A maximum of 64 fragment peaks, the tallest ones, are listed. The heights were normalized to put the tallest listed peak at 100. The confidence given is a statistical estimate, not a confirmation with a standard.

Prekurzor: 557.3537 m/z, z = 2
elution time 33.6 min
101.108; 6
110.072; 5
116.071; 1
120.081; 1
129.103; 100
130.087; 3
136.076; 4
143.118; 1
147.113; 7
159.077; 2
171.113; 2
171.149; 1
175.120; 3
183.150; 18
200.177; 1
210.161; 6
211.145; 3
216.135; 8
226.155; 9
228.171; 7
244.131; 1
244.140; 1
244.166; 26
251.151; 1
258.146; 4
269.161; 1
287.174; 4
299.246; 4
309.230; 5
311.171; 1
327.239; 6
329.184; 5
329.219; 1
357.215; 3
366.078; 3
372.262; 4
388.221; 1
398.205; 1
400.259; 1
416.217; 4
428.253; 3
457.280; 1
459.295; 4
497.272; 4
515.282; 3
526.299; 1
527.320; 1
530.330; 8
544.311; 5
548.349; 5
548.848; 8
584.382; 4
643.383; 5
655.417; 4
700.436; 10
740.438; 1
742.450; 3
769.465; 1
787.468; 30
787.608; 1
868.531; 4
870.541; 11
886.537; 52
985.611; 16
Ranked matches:
1. KVVSGIASKPK (confident)
PTMs: none
Formula: C50H92N14O14
Error: +1.0 ppm
Share of listed intensity explained: 84%
Bond coverage: 9 of 10
Measured neutral mass: 1112.693 Da
Residues the ladder does not order: G5-I6
Peaks accounted for:
101.108; 6 <a1>
110.072; 5 <?>
116.071; 1 <?>
120.081; 1 <?>
129.103; 100 <y1-H2O>
130.087; 3 <y1-NH3>
136.076; 4 <?>
143.118; 1 <internal-GI-CO>
147.113; 7 <y1>
159.077; 2 <internal-AS>
171.113; 2 <internal-GI>
171.149; 1 <?>
175.120; 3 <?>
183.150; 18 <?>
200.177; 1 <a2>
210.161; 6 <b2-H2O>
211.145; 3 <b2-NH3>
216.135; 8 <internal-SK>
226.155; 9 <y2-H2O>
228.171; 7 <b2>
244.131; 1 <internal-VSG>
244.140; 1 <?>
244.166; 26 <y2>
251.151; 1 <?>
258.146; 4 <internal-SGI>
269.161; 1 <internal-ASK-H2O>
287.174; 4 <internal-ASK>
299.246; 4 <a3>
309.230; 5 <b3-H2O>
311.171; 1 <?>
327.239; 6 <b3>
329.184; 5 <internal-SGIA>
329.219; 1 <?>
357.215; 3 <internal-VSGI>
366.078; 3 <?>
372.262; 4 <y3>
388.221; 1 <?>
398.205; 1 <?>
400.259; 1 <internal-IASK>
416.217; 4 <?>
428.253; 3 <?>
457.280; 1 <?>
459.295; 4 <y4>
497.272; 4 <?>
515.282; 3 <?>
526.299; 1 <?>
527.320; 1 <?>
530.330; 8 <y5>
544.311; 5 <?>
548.349; 5 <precursor-H2O²⁺>
548.848; 8 <precursor-NH3²⁺>
584.382; 4 <b6>
643.383; 5 <?>
655.417; 4 <b7>
700.436; 10 <y7>
740.438; 1 <?>
742.450; 3 <b8>
769.465; 1 <y8-H2O>
787.468; 30 <y8>
787.608; 1 <?>
868.531; 4 <y9-H2O>
870.541; 11 <b9>
886.537; 52 <y9>
985.611; 16 <y10>

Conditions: In terms of species, the sample is from Homo sapiens. Recorded for this sample: material: cell line; strain: PEO1. For digestion, trypsin was used. Precursor fragmentation: HCD.